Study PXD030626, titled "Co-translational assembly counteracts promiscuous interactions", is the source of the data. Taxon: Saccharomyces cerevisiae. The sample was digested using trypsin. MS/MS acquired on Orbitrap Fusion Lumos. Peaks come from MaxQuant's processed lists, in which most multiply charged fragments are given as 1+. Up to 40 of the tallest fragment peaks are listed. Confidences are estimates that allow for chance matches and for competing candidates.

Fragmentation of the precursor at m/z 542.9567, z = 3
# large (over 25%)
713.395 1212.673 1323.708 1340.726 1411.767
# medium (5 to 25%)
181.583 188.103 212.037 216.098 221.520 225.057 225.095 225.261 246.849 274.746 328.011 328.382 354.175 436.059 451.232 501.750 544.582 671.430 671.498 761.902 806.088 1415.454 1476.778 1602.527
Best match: NTAQSGNLKPERPSK
Match probability: 0.90
Calculated monoisotopic mass: 1625.8485 Da | Backbone bonds with an ion: 4 of 14 | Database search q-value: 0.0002 | Neutral mass: 1625.848 Da
Peaks accounted for:
1411.767	y13
713.395	y6
1212.673	y11
1323.708	y12-NH3
1340.726	y12
216.098	b2
188.103	a2